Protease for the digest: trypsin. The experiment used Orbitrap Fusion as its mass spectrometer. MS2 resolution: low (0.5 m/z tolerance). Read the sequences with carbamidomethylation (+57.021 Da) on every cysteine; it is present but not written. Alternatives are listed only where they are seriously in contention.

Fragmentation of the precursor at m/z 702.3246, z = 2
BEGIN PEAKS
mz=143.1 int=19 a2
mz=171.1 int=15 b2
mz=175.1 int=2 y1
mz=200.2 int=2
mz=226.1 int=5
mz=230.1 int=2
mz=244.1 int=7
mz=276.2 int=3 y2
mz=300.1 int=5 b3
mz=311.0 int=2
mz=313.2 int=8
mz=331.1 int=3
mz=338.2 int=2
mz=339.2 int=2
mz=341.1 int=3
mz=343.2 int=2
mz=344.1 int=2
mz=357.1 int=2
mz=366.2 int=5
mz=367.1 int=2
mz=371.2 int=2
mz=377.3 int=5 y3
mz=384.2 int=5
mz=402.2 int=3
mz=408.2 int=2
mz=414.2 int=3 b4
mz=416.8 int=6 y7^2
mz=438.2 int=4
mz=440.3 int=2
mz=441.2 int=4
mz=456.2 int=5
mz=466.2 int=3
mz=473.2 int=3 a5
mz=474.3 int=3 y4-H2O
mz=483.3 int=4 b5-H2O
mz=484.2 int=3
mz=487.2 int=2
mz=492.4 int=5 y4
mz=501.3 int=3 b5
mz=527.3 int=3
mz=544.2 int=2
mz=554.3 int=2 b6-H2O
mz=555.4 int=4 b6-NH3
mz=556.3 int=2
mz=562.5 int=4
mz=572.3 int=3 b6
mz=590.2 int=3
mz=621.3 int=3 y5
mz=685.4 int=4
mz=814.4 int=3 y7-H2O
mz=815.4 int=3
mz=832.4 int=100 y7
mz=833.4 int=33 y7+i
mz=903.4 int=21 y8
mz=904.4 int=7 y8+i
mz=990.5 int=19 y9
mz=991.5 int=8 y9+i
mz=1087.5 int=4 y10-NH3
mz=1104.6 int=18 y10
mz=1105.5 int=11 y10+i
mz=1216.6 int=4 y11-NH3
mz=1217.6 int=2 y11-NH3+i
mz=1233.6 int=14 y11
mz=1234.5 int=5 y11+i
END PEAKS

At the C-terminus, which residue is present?
R = arginine.

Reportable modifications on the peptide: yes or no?
Nope.

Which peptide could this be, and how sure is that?
AVENSAPNEDTTR
Confidence: 99%

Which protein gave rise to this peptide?
Small ribosomal subunit protein uS7 (rps7, A9A467), residues 110 to 122.

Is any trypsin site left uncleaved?
There are none.